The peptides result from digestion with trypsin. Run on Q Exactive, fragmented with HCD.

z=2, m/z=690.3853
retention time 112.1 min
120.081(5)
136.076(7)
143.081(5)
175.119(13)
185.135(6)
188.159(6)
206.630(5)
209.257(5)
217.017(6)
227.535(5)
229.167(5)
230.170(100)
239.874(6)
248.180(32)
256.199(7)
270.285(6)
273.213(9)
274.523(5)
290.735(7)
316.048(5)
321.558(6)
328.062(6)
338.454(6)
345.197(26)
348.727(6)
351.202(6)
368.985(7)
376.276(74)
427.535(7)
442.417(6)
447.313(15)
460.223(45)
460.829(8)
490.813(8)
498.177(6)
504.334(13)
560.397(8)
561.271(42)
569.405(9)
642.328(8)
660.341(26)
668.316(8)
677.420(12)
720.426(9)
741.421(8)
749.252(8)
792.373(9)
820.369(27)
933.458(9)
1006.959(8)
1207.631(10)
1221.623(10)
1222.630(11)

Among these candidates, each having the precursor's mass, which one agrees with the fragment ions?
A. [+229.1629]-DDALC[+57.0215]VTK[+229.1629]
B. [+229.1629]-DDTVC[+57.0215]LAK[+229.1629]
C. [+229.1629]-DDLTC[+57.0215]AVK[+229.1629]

Answer: B

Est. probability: 99%
Peak annotations: tag ion 230.170; b1 345.197; y1 376.276; y2 447.313; b2 460.223; y3 560.397; b3 561.271; b4-H2O 642.328; b4 660.341; y4 720.426; a5 792.373; b5 820.369; b6 933.458